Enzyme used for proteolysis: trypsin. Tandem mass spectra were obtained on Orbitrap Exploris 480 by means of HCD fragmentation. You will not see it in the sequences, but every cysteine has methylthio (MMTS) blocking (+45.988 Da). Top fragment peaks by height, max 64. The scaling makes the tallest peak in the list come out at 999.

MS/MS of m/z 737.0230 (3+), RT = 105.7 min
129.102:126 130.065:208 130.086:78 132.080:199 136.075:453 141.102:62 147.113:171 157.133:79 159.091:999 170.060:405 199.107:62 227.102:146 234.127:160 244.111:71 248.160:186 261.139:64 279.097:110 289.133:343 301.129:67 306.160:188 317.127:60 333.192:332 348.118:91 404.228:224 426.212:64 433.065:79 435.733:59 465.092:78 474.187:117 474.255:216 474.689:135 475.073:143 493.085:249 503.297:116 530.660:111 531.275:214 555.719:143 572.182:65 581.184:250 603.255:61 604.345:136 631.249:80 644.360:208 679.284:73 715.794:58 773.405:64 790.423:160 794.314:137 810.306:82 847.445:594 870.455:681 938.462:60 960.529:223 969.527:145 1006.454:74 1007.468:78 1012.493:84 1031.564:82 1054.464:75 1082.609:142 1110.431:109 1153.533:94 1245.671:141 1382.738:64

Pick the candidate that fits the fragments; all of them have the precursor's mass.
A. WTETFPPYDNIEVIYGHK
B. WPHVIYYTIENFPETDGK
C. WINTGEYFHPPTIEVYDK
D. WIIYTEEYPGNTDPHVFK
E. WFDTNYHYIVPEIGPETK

Best fit: E

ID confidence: firm
Fragment matches: y1-H2O 129.10; y1-NH3 130.09; imm(Y) 136.08; y1 147.11; imm(W) 159.09; internal-PE-CO 199.11; internal-PE 227.10; y2 248.16; internal-YH 301.13; a2 306.16; y8++ 435.73; b7-NH3++ 474.19; y4 474.26; b7-NH3++ isotope 474.69; y5 531.28; b8-NH3++ 555.72; y6 644.36; y7 773.41; b6-NH3 810.31; y8 870.46; y16++ 938.46; y9 969.53; y10 1082.61; b8-NH3 1110.43; y11 1245.67; y12 1382.74